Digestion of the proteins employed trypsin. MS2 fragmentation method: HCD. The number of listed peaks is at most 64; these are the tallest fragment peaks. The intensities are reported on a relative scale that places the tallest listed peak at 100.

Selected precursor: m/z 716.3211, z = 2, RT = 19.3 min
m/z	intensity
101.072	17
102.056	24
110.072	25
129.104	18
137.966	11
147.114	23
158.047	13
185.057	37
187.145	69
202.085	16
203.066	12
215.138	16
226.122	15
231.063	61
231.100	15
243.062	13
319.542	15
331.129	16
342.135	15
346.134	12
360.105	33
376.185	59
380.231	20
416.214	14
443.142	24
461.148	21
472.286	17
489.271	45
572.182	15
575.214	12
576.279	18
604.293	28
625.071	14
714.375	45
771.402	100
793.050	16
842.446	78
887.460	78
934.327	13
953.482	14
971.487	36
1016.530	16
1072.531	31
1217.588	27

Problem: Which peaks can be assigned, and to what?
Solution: 771.402 = y8; 842.446 = y9; 231.063 = b2; 376.185 = y4; 714.375 = y7; 489.271 = y5; 971.487 = y10; 360.105 = b3; 1072.531 = y11; 102.056 = imm(E); 443.142 = b4-18; 147.114 = y1; 461.148 = b4; 129.104 = y1-18; 101.072 = imm(Q); 572.182 = b5-18; 231.100 = int. ET; 226.122 = int. PQ; 953.482 = y10-18; 203.066 = a2

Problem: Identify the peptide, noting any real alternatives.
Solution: N(deam)DETEAGPQLGGDK
Est. probability: 98%

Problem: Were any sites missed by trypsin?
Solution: No missed sites.

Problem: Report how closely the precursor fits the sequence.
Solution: That is an error of +8.0 ppm, since the calculated m/z is 716.3153.